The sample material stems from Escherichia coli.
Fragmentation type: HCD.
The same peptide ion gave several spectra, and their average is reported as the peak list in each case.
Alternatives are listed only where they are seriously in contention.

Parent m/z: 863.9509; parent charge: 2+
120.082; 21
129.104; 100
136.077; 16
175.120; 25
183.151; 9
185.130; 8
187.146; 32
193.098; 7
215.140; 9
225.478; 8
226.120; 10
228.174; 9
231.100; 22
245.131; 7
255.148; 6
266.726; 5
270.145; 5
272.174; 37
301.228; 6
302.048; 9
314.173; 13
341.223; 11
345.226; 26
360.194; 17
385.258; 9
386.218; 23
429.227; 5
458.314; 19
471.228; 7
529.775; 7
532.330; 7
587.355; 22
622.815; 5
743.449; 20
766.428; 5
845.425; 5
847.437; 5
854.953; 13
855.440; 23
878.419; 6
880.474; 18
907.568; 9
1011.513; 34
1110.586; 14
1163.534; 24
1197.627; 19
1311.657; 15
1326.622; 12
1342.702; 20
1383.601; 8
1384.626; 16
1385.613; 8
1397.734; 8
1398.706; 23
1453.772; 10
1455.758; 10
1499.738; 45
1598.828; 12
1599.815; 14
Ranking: {"KVTSNSVMNSFFIPR": "near certain"}
Mods: none
Chemical formula: C77H123N21O22S
Calculated monoisotopic mass: 1725.8872 Da
Intensity explained: 40%
Bonds covered: 13 of 14
From protein: Cytochrome bo(3) ubiquinol oxidase subunit 2 (cyoA, P0ABJ1)
Position in protein: 164-178
Organism: Escherichia coli
Order not fixed by the main ion series: S10-F11
Identified fragments: 1499.738 y13, 272.174 y2, 1011.513 y8, 175.120 y1, 1398.706 y12, 855.440 p-17^2, 120.082 imm(F), 1197.627 y10, 880.474 y7, 1311.657 y11, 1599.815 y14 iso1, 1110.586 y9, 854.953 p-18^2, 1598.828 y14, 1455.758 b13, 228.174 b2, 385.258 y3, 532.330 y4, 255.148 y2-17, 301.228 a3, 847.437 b8, 766.428 y6